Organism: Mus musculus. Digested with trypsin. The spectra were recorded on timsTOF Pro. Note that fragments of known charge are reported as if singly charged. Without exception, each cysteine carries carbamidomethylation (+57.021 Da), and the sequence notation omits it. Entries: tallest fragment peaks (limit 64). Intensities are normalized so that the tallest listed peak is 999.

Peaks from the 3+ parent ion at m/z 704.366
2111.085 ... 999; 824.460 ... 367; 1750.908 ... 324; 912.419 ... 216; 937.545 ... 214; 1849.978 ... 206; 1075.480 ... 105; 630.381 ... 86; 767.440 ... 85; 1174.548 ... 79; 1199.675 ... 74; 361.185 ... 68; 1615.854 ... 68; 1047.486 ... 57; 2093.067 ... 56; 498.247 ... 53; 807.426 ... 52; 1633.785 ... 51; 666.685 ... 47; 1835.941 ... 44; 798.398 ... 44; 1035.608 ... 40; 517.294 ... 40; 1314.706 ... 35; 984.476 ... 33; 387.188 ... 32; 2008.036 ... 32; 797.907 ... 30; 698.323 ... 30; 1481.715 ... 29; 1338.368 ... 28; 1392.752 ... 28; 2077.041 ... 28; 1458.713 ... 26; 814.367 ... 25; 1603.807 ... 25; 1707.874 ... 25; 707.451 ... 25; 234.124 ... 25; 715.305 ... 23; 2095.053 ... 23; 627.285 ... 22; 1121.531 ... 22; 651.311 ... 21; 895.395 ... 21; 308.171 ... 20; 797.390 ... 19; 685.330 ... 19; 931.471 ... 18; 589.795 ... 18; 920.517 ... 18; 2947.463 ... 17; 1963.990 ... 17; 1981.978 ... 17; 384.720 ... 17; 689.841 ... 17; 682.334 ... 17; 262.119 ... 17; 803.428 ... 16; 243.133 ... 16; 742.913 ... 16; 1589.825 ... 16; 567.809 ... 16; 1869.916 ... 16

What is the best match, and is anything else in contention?
1. NFVHEAVDYVIGHLIQEK, probability 0.99

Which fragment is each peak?
517.29 y4, 630.38 y5, 767.44 y6, 824.46 y7, 937.55 y8, 1199.68 y10, 1314.71 y11, 742.91 y13++, 807.43 y14++, 1750.91 y15, 1849.98 y16, 262.12 b2, 361.19 b3, 498.25 b4, 627.29 b5, 698.32 b6, 797.39 b7, 912.42 b8, 1075.48 b9, 1174.55 b10, 1481.72 b13, 797.91 b14++, 1707.87 b15, 1835.94 b16, 387.19 y3-NH3, 920.52 y8-NH3, 895.40 b8-NH3, 234.12 a2, 1047.49 a9, 2111.09 precursor, 308.17 internal IGH

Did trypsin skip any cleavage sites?
None.

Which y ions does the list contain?
y4, y5, y6, y7, y8, y10, y11, y13, y14, y15 and y16.

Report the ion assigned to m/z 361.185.
What appears at m/z 361.185 is b3, namely the first 3 residues (NFV), charge 1+.

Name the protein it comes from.
E3 ubiquitin-protein ligase TTC3 (Ttc3, O88196), residues 864 to 881.